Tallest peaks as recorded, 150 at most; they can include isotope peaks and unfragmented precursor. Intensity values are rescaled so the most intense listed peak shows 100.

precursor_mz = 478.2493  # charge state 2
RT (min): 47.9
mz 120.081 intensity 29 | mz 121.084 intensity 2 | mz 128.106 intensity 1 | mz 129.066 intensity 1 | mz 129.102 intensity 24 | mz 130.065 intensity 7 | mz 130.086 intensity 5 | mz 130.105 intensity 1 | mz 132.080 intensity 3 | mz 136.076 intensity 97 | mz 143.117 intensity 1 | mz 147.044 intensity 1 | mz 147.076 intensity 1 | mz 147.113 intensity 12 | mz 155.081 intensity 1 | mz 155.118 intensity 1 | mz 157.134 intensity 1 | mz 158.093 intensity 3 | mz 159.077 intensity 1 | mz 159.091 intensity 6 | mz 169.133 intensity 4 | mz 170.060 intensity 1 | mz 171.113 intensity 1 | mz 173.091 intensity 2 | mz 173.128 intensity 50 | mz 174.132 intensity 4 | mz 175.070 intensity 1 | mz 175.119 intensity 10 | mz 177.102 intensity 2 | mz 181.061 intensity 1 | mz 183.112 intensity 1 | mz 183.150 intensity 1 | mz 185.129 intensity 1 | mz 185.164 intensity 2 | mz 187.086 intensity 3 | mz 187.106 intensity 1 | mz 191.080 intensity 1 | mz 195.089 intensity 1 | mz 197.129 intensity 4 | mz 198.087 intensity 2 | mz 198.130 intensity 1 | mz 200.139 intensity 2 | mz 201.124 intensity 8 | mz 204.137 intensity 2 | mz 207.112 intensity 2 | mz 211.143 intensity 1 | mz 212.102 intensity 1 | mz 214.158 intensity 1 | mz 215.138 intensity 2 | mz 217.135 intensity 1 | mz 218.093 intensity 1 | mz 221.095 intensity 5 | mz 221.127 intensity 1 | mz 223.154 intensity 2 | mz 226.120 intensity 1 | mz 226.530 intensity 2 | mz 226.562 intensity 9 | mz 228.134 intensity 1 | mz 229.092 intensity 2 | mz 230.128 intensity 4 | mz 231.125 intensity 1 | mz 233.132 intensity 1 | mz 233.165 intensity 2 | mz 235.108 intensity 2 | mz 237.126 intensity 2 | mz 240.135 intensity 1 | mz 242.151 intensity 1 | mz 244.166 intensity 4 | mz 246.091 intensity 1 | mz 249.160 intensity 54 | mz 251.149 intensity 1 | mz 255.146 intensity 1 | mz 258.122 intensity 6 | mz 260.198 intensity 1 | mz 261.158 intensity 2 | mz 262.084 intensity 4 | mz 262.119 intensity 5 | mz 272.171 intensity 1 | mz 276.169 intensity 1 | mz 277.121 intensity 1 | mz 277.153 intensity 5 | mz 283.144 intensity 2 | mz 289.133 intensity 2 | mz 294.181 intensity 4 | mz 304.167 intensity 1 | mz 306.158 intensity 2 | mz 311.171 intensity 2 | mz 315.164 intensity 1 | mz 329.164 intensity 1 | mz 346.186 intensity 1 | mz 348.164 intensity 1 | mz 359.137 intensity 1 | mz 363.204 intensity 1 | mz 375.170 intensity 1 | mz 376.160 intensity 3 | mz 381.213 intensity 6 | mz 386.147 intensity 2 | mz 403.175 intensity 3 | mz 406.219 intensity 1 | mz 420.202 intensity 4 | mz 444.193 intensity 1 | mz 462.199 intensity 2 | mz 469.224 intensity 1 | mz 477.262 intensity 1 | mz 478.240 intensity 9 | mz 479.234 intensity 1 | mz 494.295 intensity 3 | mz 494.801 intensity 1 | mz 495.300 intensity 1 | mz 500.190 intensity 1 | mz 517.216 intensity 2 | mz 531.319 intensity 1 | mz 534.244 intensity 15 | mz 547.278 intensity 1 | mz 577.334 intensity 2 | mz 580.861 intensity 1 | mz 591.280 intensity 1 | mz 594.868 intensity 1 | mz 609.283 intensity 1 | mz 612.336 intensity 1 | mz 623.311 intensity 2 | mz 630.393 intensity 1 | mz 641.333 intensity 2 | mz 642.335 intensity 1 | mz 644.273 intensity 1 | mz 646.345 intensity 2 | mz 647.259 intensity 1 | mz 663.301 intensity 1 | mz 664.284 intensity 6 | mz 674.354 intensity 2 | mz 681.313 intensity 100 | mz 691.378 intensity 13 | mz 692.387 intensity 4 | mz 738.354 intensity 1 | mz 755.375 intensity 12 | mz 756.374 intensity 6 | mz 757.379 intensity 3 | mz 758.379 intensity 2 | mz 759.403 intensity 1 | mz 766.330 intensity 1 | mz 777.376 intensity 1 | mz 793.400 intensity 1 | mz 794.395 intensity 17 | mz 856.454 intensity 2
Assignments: a2 173.128 | Imm-F 120.081 | y1-H2O 129.102 | y6-CH4SO 691.378 | y6 755.375 | y1 147.113 | b2 201.124 | y3 381.213 | y6 M+1 756.374 | y1-NH3 130.086 | y2-NH3 277.153 | y6-CH4SO M+1 692.387 | y2 294.181 | a2 M+1 174.132 | y4 494.295 | y6 M+2 757.379 | y5 641.333 | Imm-F M+1 121.084 | y6 M+3 758.379 | y5-CH4SO 577.334 | b4 462.199 | y5 M+1 642.335 | internal-LNM[Oxidation] 375.170 | y2-H2O 276.169 | b3 315.164 | y6-NH3 738.354 | b2-H2O 183.112 | y3-H2O 363.204 | b4-H2O 444.193 | y1-H2O M+1 130.105 | y4 M+1 495.300
Best candidate: SLNM[Oxidation]LSFK, 0.99
Elemental formula: C42H70N10O13S
Theoretical neutral mass: 954.4845 Da
Protein match: 5'-nucleotidase/2',3'-cyclic phosphodiesterase-like hydrolase (Ferpe_1001, H9UC67)
Observed mass: 954.484 Da
Order taken from the database: S1-L2
Likely also present: YIFNNMR (2+, m/z 479.23): y1 175.119 | y2 306.158 | y3 420.202 | y4 534.244 | y5 681.313 | y6 794.395

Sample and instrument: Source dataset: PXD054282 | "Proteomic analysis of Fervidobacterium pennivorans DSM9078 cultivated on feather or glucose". The biological source of the sample is Fervidobacterium pennivorans DSM 9078. The sample: strain: DSM 9078; genome: CP003260. Proteins were subjected to digestion with trypsin. Instrument for these spectra: Orbitrap Exploris 480.